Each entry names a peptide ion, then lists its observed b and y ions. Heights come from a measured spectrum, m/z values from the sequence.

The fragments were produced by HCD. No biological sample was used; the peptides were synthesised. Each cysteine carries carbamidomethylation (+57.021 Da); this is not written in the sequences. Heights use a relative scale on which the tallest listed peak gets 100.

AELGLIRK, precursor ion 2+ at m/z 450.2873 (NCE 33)
147.113 28 y1
201.087 53 b2
293.705 4 y5^2+
303.214 6 y2
314.171 3 b3
350.247 24 y6^2+
371.193 3 b4
414.769 5 y7^2+
416.298 15 y3
529.382 14 y4
586.404 100 y5
699.488 80 y6
828.530 8 y7

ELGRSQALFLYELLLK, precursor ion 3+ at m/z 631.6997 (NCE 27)
147.113 7 y1
243.134 4 b2
260.197 10 y2
371.696 12 b7^2+
373.281 6 y3
389.739 7 y6^2+
428.238 17 b8^2+
446.281 11 y7^2+
486.365 10 y4
501.772 17 b9^2+
519.815 10 y8^2+
558.314 5 b10^2+
576.357 1 y9^2+
615.408 23 y5
639.846 2 b11^2+
671.347 3 b6
704.367 5 b12^2+
742.384 32 b7
760.909 3 b13^2+
778.471 100 y6
825.983 28 y14^2+
855.468 37 b8
882.525 2 y15^2+
891.555 61 y7
1002.537 25 b9
1038.623 60 y8
1115.621 5 b10
1151.708 5 y9
1222.745 2 y10

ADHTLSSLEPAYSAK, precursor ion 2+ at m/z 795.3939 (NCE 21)
147.113 6 y1
218.150 6 y2
305.182 26 y3
324.130 40 b3
425.178 48 b4
468.245 8 y4
538.262 63 b5
625.294 36 b6
636.335 74 y6
643.307 2 b12^2+
686.823 2 b13^2+
702.362 100 y13^2+
712.326 11 b7
759.875 8 y14^2+
765.378 46 y7
825.410 20 b8
878.462 22 y8
954.453 50 b9
965.494 42 y9
1052.526 92 y10
1122.543 6 b11
1165.610 42 y11
1266.658 30 y12
1285.606 12 b12
1372.638 3 b13
1443.675 3 b14

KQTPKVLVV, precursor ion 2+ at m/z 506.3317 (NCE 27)
118.086 21 y1
217.155 88 y2
228.134 7 b4^2+
257.161 27 b2
330.239 9 y3
341.716 10 b6^2+
358.208 61 b3
398.258 39 b7^2+
447.792 70 b8^2+
557.402 7 y5
583.356 22 b5
654.455 79 y6
682.425 46 b6
755.503 100 y7
795.509 90 b7
883.561 48 y8
894.577 21 b8

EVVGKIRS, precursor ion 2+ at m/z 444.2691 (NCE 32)
229.118 24 b2
252.169 5 y4^2+
262.151 5 y2
280.679 12 y5^2+
330.214 27 y6^2+
375.235 16 y3
379.748 4 y7^2+
391.748 7 b7^2+
503.330 9 y4
560.352 100 y5
659.420 92 y6